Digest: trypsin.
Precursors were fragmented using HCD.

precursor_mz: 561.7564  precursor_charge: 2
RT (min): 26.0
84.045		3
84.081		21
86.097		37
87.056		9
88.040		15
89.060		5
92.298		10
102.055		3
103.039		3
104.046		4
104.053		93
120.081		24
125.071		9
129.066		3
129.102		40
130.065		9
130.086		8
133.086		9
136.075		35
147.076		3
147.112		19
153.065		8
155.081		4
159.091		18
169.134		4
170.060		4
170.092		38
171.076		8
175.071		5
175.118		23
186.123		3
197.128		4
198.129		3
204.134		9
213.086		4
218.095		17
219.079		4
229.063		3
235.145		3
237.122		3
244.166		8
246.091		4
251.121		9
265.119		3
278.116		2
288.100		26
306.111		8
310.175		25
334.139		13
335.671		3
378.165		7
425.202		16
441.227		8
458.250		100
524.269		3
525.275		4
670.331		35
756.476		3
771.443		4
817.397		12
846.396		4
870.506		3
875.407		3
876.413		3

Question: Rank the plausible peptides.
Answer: {"SSMFPDPWR": 0.95}

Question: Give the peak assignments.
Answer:
immonium D: 88.040
immonium M: 104.053
immonium F: 120.081
a(2): 147.076
immonium W: 159.091
b(2): 175.071
y(1): 175.118
PD internal: 213.086
SM internal: 219.079
a(3): 278.116
b(3)-H2O: 288.100
b(3): 306.111
y(5)(2+): 335.671
y(3)-NH3: 441.227
y(3): 458.250
y(5): 670.331
y(6): 817.397

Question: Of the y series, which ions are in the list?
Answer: y1, y3, y5 and y6.

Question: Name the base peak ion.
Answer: The ion observed at m/z 458.250 is y(3). It represents the last 3 residues (PWR), charge 1+.

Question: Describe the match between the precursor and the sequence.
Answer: Expected m/z 561.7555; deviation +1.6 ppm.